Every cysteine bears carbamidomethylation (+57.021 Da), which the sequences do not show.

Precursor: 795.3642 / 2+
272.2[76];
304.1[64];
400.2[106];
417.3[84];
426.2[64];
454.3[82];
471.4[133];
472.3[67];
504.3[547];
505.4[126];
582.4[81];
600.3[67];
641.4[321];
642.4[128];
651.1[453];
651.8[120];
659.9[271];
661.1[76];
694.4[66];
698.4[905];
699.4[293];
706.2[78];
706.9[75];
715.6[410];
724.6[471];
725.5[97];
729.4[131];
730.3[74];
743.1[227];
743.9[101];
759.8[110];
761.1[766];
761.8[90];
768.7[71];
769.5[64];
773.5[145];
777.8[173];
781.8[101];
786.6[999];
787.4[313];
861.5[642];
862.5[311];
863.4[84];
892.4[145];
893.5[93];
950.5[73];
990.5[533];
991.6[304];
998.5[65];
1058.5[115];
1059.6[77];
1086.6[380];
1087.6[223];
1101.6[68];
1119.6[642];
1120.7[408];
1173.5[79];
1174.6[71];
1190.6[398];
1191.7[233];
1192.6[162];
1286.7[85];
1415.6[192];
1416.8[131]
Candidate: AAEQAEEYGHSLER
Assignment confidence: firm, 99%
Next best: none
PTMs: none
Chemical formula: C66H100N20O26
Calculated mass: 1588.7118 Da
Cleavages seen: 13 of 13
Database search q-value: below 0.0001
From protein: Endoribonuclease YbeY (ybeY, A0AAC9W4X2)
Location: 105-118
Protein's organism: Eubacterium limosum
Precursor neutral mass: 1588.714 Da
Order taken from the database: none
Marked peaks:
272.2[76] [b3];
304.1[64] [y2];
400.2[106] [b4];
417.3[84] [y3];
426.2[64] [unassigned];
454.3[82] [b5-17];
471.4[133] [b5];
472.3[67] [unassigned];
504.3[547] [y4];
505.4[126] [y4 iso1];
582.4[81] [b6-18];
600.3[67] [b6];
641.4[321] [y5];
642.4[128] [y5 iso1];
651.1[453] [unassigned];
651.8[120] [unassigned];
659.9[271] [y11(2+)];
661.1[76] [unassigned];
694.4[66] [unassigned];
698.4[905] [y6];
699.4[293] [y6 iso1];
706.2[78] [unassigned];
706.9[75] [unassigned];
715.6[410] [unassigned];
724.6[471] [y12(2+)];
725.5[97] [unassigned];
729.4[131] [b7];
730.3[74] [b7 iso1];
743.1[227] [unassigned];
743.9[101] [unassigned];
759.8[110] [y13(2+)];
761.1[766] [unassigned];
761.8[90] [unassigned];
768.7[71] [unassigned];
769.5[64] [unassigned];
773.5[145] [unassigned];
777.8[173] [unassigned];
781.8[101] [unassigned];
786.6[999] [p-18(2+)];
787.4[313] [unassigned];
861.5[642] [y7];
862.5[311] [y7 iso1];
863.4[84] [unassigned];
892.4[145] [b8];
893.5[93] [b8 iso1];
950.5[73] [unassigned];
990.5[533] [y8];
991.6[304] [y8 iso1];
998.5[65] [unassigned];
1058.5[115] [a10];
1059.6[77] [unassigned];
1086.6[380] [b10];
1087.6[223] [b10 iso1];
1101.6[68] [y9-18];
1119.6[642] [y9];
1120.7[408] [y9 iso1];
1173.5[79] [unassigned];
1174.6[71] [unassigned];
1190.6[398] [y10];
1191.7[233] [y10 iso1];
1192.6[162] [unassigned];
1286.7[85] [b12];
1415.6[192] [b13];
1416.8[131] [b13 iso1]

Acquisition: The biological source of the sample is Eubacterium limosum. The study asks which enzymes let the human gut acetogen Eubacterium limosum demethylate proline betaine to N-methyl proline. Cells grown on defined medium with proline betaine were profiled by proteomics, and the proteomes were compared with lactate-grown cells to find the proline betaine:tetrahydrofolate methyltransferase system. Sample conditions: strain: ATCC 8486; material: cells; medium: defined medium with 50 mM proline betaine; treatment: growth substrate proline betaine. The peptides result from digestion with trypsin. Mass spectrometer: Orbitrap Fusion. The fragment scans are low resolution (about ±0.5 m/z).